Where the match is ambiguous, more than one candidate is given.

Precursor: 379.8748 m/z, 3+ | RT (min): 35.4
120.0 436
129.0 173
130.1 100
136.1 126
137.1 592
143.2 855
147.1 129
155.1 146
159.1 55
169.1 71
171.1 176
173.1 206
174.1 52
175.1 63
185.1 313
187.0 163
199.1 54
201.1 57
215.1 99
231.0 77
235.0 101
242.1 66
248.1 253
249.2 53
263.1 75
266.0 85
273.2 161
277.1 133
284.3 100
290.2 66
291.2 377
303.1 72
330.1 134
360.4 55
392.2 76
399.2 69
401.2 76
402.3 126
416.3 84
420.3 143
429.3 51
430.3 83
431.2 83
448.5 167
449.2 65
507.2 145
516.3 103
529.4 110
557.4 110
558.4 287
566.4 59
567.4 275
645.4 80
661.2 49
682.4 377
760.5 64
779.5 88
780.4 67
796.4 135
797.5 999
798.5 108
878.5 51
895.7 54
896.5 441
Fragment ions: y1+ +K(+8) = 155.1 | y2+ +K(+8) = 291.2 | y3+ +E = 420.3 | y4+ +F = 567.4 | y4++ = 284.3 | y5+ +D = 682.4 | y6+ +D = 797.5 | y6++ = 399.2 | y7+ +V = 896.5 | b2+ +AG = 129.0 | b3+ +L = 242.1 | y1-H2O+ = 137.1 | y2-H2O+ = 273.2 | y3-H2O+ = 402.3 | y6-H2O+ = 779.5 | y7-H2O+ = 878.5 | imm(F) = 120.0 | y6+ 13C = 798.5
What it could be:
* AGLVDDFEK(+8)K(+8) - secure
Chemical formula: C38[13C]12H80N8[15N]4O17 | Precursor error: -2.0 ppm | Share of listed intensity explained: 46% | Backbone bonds with an ion: 8 of 9 | From protein: ATP synthase peripheral stalk subunit d, mitochondrial (ATP5PD, O75947) | Order not fixed by the main ion series: A1-G2

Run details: The sample is from Homo sapiens. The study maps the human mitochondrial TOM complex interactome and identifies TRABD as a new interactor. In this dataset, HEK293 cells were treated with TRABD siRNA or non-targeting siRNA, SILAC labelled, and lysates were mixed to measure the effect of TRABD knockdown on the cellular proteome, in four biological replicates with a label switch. Digestion was done with trypsin. The instrument in this experiment was Orbitrap Ascend; ions were fragmented by HCD. Expect fragment mass errors of up to 0.5 m/z.